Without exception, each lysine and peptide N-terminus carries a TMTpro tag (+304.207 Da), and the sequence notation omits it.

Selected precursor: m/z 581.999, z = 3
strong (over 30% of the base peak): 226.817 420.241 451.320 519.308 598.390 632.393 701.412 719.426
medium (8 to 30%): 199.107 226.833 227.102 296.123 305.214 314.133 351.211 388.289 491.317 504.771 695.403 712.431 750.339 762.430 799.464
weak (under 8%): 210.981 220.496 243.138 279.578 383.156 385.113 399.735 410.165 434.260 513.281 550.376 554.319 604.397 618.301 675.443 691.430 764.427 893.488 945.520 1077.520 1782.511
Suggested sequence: DVISPESNFK
Confidence in the match: 99%
Chemical formula: C66[13C]14H128N14[15N]4O24
Theoretical neutral mass: 1742.9700 Da
Intensity explained: 68%
Bond coverage: 8 of 9
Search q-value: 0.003
Neutral mass: 1742.975 Da
Order not shown by the fragments: P5-E6
Peak identities: 199.107: int(PE-28), 227.102: int(PE), 296.123: int(SPE-18), 305.214: whole tag, 314.133: int(SPE), 420.241: b1, 451.320: y1, 491.317: a2, 504.771: y6-17^2, 513.281: y6^2, 519.308: b2, 598.390: y2, 604.397: a3, 632.393: b3, 691.430: a4, 695.403: y3-17, 701.412: b4-18, 712.431: y3, 719.426: b4, 799.464: y4, 945.520: b6

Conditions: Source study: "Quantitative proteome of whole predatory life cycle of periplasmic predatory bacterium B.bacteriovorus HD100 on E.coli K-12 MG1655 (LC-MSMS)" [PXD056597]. organism=Bdellovibrio bacteriovorus HD100. Recorded for this sample: strain: HD100 and K-12 MG1655; material: cell pellet; genotype: wild type; medium: Ca/HEPES buffer. Digested with trypsin. For these measurements the instrument was Orbitrap Fusion Lumos.